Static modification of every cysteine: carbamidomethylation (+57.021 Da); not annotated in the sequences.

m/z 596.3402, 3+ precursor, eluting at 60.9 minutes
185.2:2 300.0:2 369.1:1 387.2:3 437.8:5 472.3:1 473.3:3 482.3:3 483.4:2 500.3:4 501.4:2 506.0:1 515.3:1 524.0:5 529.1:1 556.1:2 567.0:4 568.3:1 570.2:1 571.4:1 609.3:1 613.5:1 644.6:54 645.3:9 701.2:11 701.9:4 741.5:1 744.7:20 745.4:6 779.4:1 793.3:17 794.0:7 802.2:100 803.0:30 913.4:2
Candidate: ALDSLIQTAFRPVVT[+27.9949]K
Certainty: fairly confident, 85%
PTMs: formylation on T15
Monoisotopic mass: 1785.9989 Da
Error: -0.1 ppm
Explained intensity: 73%
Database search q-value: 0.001
Source protein: Uncharacterized protein (TCDM_06825, V5BFQ6)
Residues: 181-196
Protein's organism: Trypanosoma cruzi
Order not fixed by the main ion series: A1-L2, I6-Q7, F10-K16
Peak annotations:
ion	m/z
b2+	185.2
b4+	387.2
y7++	437.8
y8++	473.3
b5-H2O+	482.3
b5+	500.3
y9++	524.0
y11++	644.6
y12++	701.2
y13++	744.7
y14-H2O++ or y14-NH3++	793.3
y14++	802.2
b9+	913.4

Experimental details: Taxon: Trypanosoma cruzi Dm28c. Recorded for this sample: strain: Dm28c; treatment: pull-down bait TcSub2. The proteins had been digested by trypsin. Acquired on LTQ Orbitrap XL ETD. Expect fragment mass errors of up to 0.5 m/z.